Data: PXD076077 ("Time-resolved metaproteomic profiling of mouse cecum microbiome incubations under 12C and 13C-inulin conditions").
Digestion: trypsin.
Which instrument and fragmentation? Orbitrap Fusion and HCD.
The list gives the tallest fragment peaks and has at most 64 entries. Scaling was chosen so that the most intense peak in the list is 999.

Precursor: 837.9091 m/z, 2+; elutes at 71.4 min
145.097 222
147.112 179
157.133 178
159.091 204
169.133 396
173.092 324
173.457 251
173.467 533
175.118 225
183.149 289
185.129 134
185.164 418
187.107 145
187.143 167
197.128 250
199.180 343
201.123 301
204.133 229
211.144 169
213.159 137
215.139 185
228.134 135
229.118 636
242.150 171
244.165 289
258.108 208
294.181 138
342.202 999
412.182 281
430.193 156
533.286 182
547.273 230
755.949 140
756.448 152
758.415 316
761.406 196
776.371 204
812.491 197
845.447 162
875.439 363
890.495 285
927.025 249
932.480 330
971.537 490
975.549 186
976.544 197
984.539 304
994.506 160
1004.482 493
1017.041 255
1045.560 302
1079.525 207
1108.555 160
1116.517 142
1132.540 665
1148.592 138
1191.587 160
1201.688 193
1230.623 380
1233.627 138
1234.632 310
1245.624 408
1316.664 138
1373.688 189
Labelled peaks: 175.118: y1; 533.286: y4; 776.371: y6; 875.439: y7; 1004.482: y8; 1132.540: y9; 1245.624: y10; 1316.664: y11; 1373.688: y12; 173.092: b2; 430.193: b5; 412.182: b5-H2O; 145.097: a2; 242.150: internal-GAL; 258.108: internal-AEG
Leading candidate: TAEGALQEVQDMLNR (very high)
Mods: none; Elemental formula: C68H115N21O26S; Error: -0.4 ppm; Share of listed intensity explained: 25%; Bonds covered: 10 of 14; Stretches of unproven order: T1-A2, Q10-D11, M12-N14